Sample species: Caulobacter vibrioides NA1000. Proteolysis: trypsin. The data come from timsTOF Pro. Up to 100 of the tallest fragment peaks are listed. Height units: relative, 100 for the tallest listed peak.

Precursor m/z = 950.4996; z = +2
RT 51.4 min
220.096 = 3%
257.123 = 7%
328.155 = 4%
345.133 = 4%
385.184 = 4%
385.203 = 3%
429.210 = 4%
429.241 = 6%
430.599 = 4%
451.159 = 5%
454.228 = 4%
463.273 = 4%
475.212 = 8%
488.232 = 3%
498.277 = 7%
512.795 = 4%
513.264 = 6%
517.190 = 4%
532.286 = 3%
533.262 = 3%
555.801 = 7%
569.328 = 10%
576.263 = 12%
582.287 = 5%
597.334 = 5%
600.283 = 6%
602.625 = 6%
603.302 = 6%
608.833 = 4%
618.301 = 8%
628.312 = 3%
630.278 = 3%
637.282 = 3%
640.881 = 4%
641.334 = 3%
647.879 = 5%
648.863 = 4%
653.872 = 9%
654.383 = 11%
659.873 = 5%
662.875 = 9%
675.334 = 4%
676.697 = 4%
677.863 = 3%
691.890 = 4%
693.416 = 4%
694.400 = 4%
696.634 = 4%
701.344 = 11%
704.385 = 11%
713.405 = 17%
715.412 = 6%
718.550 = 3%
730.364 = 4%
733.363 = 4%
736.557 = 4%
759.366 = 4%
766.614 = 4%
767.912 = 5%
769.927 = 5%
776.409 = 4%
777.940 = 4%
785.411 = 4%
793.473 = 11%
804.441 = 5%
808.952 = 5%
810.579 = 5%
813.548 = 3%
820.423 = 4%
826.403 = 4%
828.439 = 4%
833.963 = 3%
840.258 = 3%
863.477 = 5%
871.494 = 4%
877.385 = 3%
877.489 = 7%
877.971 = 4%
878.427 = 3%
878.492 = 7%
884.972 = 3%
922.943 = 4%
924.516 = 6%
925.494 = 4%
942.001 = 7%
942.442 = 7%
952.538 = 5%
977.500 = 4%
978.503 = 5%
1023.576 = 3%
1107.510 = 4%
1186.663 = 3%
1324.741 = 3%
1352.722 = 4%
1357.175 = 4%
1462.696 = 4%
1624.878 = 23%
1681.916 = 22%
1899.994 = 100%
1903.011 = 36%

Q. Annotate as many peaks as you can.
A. y5 at 475.212; y6 +T at 576.263; y11 at 1107.510; b4 at 498.277; b6 +PV at 694.400; b7 +V at 793.473; b8 +M at 924.516; b9 +V at 1023.576; b10++ +S at 555.801; b12 +TL at 1324.741; b12++ at 662.875; b13++ +T at 713.405; b15 +QA at 1624.878; b16 +G at 1681.916; y17-H2O++ at 884.972; b11-H2O++ at 597.334; b12-H2O++ at 653.872; b13-H2O++ at 704.385; b15-NH3++ at 804.441; parent-NH3++ at 942.001; parent at 1899.994; internal QAG at 257.123

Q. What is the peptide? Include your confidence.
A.
- LRPMPVVMVSTLTQAGAE - 99%

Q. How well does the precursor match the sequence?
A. Calculation gives m/z 950.5052, hence an error of -5.9 ppm.

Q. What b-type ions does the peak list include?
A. b4, b6, b7, b8, b9, b10, b12, b13, b15 and b16.